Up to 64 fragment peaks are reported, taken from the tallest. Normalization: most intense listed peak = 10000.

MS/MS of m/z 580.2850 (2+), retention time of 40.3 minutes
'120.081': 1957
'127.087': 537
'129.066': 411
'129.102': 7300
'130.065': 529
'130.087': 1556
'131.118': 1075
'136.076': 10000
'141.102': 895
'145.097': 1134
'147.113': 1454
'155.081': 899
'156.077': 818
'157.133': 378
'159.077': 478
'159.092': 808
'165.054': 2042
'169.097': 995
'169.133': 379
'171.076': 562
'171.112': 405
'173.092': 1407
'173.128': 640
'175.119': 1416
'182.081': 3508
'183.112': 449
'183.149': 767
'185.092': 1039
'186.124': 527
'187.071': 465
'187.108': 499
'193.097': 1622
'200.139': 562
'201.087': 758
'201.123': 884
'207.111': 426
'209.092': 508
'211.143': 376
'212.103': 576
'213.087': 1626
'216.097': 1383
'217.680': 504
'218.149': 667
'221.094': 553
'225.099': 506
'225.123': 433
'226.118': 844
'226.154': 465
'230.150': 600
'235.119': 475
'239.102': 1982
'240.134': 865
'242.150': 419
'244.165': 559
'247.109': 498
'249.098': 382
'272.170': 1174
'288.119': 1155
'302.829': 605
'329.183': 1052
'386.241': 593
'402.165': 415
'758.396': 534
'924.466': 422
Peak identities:
m/z 182.08: y1
m/z 239.10: y2
m/z 402.17: y3
m/z 230.15: b2
m/z 758.40: b7
m/z 329.18: int SQL
m/z 136.08: imm(Y)
Match: TKSQLAEYGY
How sure: high
Alternative assignments: n/a
Elemental formula: C52H78N12O18; Calculated monoisotopic mass: 1158.5557 Da; Share of listed intensity explained: 26%; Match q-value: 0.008; Precursor neutral mass: 1158.555 Da; Residues whose order the peaks leave open: T1-K2, S3-E7

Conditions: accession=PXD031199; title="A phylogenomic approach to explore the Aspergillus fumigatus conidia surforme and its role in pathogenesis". Experimental condition: material: conidial surface peptides (trypsin shaving); medium: potato dextrose agar. Cleavage enzyme: trypsin. Instrument for these spectra: Q Exactive HF.